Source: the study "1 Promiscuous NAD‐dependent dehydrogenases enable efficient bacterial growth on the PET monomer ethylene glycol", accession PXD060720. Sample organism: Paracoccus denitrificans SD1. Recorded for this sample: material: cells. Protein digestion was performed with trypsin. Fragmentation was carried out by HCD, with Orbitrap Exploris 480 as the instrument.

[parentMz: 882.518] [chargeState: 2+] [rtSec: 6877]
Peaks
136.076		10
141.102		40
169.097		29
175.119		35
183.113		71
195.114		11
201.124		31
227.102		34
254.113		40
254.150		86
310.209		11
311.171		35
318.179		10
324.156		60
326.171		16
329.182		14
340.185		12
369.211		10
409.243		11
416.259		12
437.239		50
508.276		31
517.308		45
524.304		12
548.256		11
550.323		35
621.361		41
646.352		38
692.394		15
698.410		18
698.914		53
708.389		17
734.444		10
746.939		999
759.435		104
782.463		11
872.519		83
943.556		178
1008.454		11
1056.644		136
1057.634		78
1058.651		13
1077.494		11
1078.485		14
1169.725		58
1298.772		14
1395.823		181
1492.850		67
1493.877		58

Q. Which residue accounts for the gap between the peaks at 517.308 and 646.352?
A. It works out to 129.044, which fits glutamate (E) (residue mass 129.043).

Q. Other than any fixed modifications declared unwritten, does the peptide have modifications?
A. None to report.

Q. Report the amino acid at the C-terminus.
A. R (arginine).

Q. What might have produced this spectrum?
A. VTAPPELLAIIETGLAR - secure

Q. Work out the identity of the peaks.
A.
141.102 → internal-AP-CO
169.097 → internal-AP
175.119 → y1
183.113 → b2-H2O
195.114 → internal-PP
201.124 → b2
227.102 → internal-PE
254.150 → b3-H2O
324.156 → internal-PPE
340.185 → internal-PEL
369.211 → b4
416.259 → y4
437.239 → internal-PPEL
517.308 → y5
524.304 → internal-PELLA
550.323 → internal-PPELL
621.361 → internal-PPELLA
646.352 → y6
698.410 → y13++
708.389 → b7
746.939 → y14++
759.435 → y7
782.463 → y15++
872.519 → y8
943.556 → y9
1056.644 → y10
1169.725 → y11
1298.772 → y12
1395.823 → y13
1492.850 → y14

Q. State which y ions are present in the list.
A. y1, y4, y5, y6, y7, y8, y9, y10, y11, y12, y13, y14 and y15.

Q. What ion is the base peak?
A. That's y14++ at m/z 746.939, in other words the last 14 residues (PPELLAIIETGLAR), charge 2+.

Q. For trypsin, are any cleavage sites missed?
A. Count: 0.